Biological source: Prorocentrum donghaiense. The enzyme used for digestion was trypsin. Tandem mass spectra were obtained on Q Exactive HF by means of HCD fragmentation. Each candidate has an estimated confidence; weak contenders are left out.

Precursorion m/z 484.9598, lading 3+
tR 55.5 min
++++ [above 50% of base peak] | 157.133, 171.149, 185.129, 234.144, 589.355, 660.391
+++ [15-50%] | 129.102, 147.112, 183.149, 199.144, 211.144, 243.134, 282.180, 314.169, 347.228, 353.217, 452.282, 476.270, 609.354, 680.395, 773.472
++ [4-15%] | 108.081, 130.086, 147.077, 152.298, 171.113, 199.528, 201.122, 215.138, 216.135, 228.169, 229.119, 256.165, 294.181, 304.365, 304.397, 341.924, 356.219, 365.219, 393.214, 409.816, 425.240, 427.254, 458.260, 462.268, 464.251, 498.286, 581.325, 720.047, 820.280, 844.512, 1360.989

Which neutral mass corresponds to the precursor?
1451.858 Da, found by subtracting 1.00728 from the m/z and multiplying the difference by 3.

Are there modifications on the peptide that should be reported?
None.

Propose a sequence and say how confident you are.
1. VVEPLAAIALELSK [0.99]

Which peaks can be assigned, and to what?
129.102 → y1-H2O
130.086 → y1-NH3
147.112 → y1
157.133 → int(LA-CO)
171.149 → a2
183.149 → int(PL-CO)
185.129 → int(LA)
199.144 → b2
201.122 → int(LS)
211.144 → int(PL)
215.138 → int(LE-CO)
216.135 → y2-H2O
229.119 → int(VE)
234.144 → y2
243.134 → int(LE)
256.165 → int(LAA)
282.180 → int(PLA)
314.169 → int(ALE)
347.228 → y3
353.217 → int(PLAA)
356.219 → int(LEL)
425.240 → b4
427.254 → int(IALE)
458.260 → y4-H2O
476.270 → y4
589.355 → y5
609.354 → b6
660.391 → y6
680.395 → b7
773.472 → y7
844.512 → y8